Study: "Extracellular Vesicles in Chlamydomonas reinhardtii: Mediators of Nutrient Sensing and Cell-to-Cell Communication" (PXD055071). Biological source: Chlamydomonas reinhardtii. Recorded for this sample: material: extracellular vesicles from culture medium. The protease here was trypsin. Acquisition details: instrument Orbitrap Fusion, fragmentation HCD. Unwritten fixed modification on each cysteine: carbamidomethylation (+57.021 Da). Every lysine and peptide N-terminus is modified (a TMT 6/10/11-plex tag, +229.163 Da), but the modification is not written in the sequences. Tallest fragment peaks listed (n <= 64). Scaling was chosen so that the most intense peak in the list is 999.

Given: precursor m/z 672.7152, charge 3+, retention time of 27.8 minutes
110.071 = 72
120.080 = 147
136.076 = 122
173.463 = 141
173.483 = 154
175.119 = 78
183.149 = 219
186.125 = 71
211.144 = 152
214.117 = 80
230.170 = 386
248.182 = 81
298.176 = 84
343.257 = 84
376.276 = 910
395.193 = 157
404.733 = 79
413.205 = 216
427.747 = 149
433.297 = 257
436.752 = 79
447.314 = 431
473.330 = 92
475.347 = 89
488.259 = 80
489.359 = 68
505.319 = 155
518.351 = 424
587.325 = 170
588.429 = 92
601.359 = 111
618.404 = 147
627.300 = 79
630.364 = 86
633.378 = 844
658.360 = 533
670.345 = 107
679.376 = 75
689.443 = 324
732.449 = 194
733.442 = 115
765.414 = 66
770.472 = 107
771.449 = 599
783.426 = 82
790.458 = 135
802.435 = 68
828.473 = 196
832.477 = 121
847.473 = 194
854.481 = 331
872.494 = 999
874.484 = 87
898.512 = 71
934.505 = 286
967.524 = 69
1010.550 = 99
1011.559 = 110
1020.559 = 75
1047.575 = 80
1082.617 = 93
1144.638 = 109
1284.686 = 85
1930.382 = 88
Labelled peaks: b6 (872.49); y1 (376.28); y4 (633.38); b5 (771.45); b4 (658.36); y2 (447.31); y3 (518.35); intact tag (230.17); b6-H2O (854.48); y7 (934.51); internal PL-CO (183.15); internal PLSD (413.21); y5 (732.45); y6 (847.47); b3 (587.33); internal PL (211.14); y9 (1144.64); b8 (1082.62); a4 (630.36); b10 (1284.69); internal PLS (298.18); b2 (488.26); internal PLSDVN[+0.9840] (627.30)
Hits: {"EEVALTPLSDVN[+0.9840]AAK": 0.99}
Chemical formula: C83[13C]8H152N18[15N]2O30 | Error: +2.2 ppm | Explained intensity: 62% | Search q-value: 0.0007 | From protein: Mitochondrial cardiolipin hydrolase (CHLREDRAFT_190403, A8IW99) | Order taken from the database: E1-E2, P7-L8